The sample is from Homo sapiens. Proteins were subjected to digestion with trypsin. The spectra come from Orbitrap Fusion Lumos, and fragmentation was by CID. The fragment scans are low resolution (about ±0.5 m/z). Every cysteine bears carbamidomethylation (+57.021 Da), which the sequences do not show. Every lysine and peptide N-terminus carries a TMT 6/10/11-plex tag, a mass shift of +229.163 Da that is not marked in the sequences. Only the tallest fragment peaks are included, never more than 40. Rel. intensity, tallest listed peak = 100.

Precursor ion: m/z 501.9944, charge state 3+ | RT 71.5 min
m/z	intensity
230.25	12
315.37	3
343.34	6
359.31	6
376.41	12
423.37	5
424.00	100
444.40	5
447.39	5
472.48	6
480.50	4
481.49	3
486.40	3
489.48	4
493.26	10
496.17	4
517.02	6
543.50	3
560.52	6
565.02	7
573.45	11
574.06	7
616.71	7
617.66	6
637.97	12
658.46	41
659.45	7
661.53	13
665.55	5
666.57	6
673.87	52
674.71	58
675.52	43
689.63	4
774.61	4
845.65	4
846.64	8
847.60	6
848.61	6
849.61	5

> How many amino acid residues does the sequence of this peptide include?
Residues: 7.

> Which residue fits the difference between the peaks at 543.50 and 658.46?
The distance between the peaks is 114.96, which fits the residue mass of aspartate (D), 115.03.

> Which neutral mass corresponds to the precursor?
It comes to 1502.961 Da, via (m/z − 1.00728) × 3.

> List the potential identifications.
EIADLKK, probability 0.99

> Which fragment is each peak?
376.41 y1; 424.00 y3++; 444.40 a2; 517.02 y5++; 543.50 b3; 573.45 y6++; 658.46 b4; 659.45 b4 M+1; 846.64 y3